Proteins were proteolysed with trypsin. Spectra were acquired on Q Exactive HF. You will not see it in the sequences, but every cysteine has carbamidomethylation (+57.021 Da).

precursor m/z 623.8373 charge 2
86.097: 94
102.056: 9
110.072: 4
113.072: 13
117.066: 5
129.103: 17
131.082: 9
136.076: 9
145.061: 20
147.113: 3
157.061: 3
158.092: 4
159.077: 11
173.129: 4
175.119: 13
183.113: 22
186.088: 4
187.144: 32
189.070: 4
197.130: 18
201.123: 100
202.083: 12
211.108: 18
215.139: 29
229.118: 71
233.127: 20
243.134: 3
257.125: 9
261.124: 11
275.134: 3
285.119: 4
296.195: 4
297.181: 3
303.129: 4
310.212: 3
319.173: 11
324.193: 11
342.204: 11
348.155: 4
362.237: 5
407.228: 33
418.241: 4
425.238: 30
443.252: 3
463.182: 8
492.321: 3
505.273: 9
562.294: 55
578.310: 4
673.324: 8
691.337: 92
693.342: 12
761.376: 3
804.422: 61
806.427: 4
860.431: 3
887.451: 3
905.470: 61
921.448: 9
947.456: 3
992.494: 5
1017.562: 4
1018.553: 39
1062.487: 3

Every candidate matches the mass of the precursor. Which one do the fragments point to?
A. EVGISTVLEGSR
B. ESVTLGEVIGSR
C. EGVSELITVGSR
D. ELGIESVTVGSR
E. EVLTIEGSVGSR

It's E: EVLTIEGSVGSR.

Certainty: 99%
Fragment annotation:
ion	m/z
imm L/I	86.10
a1	102.06
y1-NH3	158.09
y1	175.12
int. LT-CO	187.14
int. LT-H2O	197.13
a2	201.12
b2-H2O	211.11
int. LT	215.14
b2	229.12
int. IE	243.13
y3	319.17
b3-H2O	324.19
b3	342.20
y4	418.24
b4-H2O	425.24
b4	443.25
y5	505.27
y6	562.29
y7-H2O	673.32
y7	691.34
y8	804.42
y9-H2O	887.45
y9	905.47
y10	1018.55
Probably co-isolated: SGGTPYSDLADIDTDKSK, charge 3, m/z 623.96; its peaks: b2 145.06, y1 147.11, b3 202.08, b4 303.13, y3 362.24, y6 693.34, y7 806.43, y8 921.45, y9 992.49